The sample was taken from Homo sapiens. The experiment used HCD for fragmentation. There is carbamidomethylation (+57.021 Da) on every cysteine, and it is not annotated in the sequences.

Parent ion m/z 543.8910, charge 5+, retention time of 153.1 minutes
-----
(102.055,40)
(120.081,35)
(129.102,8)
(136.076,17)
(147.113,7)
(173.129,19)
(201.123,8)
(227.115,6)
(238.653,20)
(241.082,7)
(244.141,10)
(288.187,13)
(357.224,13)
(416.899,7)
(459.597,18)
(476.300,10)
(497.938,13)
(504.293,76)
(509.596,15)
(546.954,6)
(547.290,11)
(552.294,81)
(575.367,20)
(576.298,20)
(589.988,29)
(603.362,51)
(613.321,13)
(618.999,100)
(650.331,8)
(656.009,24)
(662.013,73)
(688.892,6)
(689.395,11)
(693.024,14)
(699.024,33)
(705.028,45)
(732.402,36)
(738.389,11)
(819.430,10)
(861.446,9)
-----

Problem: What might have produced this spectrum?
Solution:
* SRIFVEESIYDEFVRRSVERAK 0.99

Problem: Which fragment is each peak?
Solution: immonium E 102.06 | immonium F 120.08 | y1-H2O 129.10 | immonium Y 136.08 | y1 147.11 | y2-NH3 201.12 | b2-NH3 227.12 | b2 244.14 | b3 357.22 | y11+++ 459.60 | a4 476.30 | y12+++ 497.94 | b4 504.29 | y13+++ 552.29 | a5 575.37 | y14+++ 589.99 | b5 603.36 | y15+++ 619.00 | y16+++ 662.01 | y11++ 688.89 | y6 689.40 | y17+++ 705.03 | b6 732.40 | b18+++ 738.39 | y13-NH3++ 819.43 | b7 861.45

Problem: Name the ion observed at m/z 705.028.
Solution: The signal at m/z 705.028 corresponds to y17+++, namely the last 17 residues (EESIYDEFVRRSVERAK), charge 3+.